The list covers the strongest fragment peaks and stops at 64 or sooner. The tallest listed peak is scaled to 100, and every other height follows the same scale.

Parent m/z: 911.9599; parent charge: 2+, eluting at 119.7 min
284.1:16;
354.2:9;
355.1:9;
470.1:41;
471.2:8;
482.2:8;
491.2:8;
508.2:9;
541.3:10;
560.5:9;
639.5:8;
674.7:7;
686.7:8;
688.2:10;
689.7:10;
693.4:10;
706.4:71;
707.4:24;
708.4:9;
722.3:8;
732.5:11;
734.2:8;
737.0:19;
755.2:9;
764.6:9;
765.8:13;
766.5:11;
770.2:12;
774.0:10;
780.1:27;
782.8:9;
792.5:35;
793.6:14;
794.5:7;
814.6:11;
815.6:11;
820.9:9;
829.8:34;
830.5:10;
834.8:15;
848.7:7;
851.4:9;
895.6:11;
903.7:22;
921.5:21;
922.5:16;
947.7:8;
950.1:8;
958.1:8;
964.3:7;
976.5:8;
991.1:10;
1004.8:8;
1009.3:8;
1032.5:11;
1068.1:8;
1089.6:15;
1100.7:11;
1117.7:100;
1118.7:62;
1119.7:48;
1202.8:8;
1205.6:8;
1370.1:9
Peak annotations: [(706.4, "y6"), (508.2, "b5"), (693.4, "b7"), (792.5, "b8"), (921.5, "b9"), (1117.7, "b11"), (829.8, "b16++"), (1100.7, "b11-NH3"), (707.4, "y6 13C"), (793.6, "b8 13C"), (922.5, "b9 13C"), (1118.7, "b11 13C")]
Match: GLSHLGQVEPVPWADAF [probable]
Mods: none; Explained intensity: 41%; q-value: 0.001; Protein match: Ankyrin repeat domain-containing protein 11 (ANKRD11, Q6UB99); Measured neutral mass: 1821.905 Da; Specificity: one end was not made by the enzyme; Order taken from the database: G1-L5, G6-Q7, P10-V11, P12-A16

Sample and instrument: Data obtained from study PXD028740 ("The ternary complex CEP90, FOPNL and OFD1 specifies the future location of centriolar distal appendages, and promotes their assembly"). Organism of origin: Homo sapiens. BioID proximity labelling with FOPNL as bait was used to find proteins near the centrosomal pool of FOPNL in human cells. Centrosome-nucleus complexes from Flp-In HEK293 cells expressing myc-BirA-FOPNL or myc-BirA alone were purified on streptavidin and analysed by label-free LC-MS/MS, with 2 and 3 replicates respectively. Sample details: strain: HEK293 Flp-In T-REx; material: centrosome-nucleus complexes; extract: streptavidin pull-down (BioID). Digestion enzyme: trypsin. Acquisition: CID on Orbitrap Fusion. MS2 resolution: low (0.5 m/z tolerance).